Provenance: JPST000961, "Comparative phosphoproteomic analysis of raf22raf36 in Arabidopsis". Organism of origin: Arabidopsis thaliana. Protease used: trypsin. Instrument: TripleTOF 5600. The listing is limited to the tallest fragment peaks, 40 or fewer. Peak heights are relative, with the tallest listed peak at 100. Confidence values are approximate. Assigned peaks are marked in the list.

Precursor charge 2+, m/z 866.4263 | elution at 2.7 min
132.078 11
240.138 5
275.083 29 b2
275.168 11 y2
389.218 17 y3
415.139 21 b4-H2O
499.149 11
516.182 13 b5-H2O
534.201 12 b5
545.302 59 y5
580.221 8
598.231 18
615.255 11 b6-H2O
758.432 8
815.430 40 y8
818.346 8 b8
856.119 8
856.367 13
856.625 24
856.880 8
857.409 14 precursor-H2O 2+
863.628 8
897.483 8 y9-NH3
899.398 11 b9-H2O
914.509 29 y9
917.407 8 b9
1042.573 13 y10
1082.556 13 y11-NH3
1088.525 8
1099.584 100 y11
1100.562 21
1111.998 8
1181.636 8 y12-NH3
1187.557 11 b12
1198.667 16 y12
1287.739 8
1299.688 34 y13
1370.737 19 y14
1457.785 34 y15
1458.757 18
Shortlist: {"NC(cam)SATVGQVGNVGVNQK": 0.99}
Elemental formula: C69H118N24O26S; Calculated monoisotopic mass: 1730.8370 Da; Measured neutral mass: 1730.838 Da